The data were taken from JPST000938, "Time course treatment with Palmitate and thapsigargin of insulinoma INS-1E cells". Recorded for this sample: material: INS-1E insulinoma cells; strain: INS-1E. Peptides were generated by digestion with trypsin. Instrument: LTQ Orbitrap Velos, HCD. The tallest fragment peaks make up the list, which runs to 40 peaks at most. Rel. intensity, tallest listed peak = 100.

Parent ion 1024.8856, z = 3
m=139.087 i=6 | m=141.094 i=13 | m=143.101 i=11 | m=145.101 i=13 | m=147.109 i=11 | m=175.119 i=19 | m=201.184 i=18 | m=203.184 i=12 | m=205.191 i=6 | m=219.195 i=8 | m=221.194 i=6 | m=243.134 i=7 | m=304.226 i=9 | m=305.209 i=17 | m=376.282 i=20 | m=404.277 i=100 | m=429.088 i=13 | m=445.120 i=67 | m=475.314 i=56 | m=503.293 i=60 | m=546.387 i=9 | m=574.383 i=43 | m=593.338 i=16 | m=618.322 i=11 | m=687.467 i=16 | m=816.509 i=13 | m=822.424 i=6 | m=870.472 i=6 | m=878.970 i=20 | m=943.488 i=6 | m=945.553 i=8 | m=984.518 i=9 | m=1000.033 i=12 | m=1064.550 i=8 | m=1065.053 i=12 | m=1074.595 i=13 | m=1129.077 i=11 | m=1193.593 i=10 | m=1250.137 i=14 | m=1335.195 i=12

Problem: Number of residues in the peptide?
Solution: Residues: 24.

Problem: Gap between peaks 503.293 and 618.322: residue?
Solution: gap=115.029; residue=aspartate (D); residue mass=115.027

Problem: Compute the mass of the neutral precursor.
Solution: It is 3071.635 Da, since (m/z − 1.00728) × 3 gives that value.

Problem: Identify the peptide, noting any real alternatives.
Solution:
  (itraq8)-VAVLEEELELSNQEALNLRDQLSR (secure)

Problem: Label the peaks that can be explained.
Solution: b_1 (404.277), y_4 (503.293), b_2 (475.314), b_3 (574.383), y_15^2 (878.970), a_1 (376.282), y_1 (175.119), tag ion (305.209), y_10^2 (593.338), b_4 (687.467), y_21^2 (1250.137), b_5 (816.509), b_7 (1074.595), y_17^2 (1000.033), y_18^2 isotope (1065.053), y_23^2 (1335.195), y_19^2 (1129.077), y_5 (618.322), y_20^2 (1193.593), a_3 (546.387), y_8-NH3 (984.518), b_6 (945.553), y_18^2 (1064.550), int. LE (243.134), y_7-NH3 (870.472), y_16^2 (943.488), y_14^2 (822.424)

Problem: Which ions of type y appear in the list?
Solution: y1, y4, y5, y10, y14, y15, y16, y17, y18, y19, y20, y21 and y23.

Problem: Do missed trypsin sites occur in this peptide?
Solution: 1 missed, following R19.

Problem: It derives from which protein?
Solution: Liprin-alpha-3 (Ppfia3, Q91Z79, Rattus norvegicus), residues 181 to 204; the same sequence is also encoded elsewhere (other genes: 1).

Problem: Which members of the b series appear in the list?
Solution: b1, b2, b3, b4, b5, b6 and b7.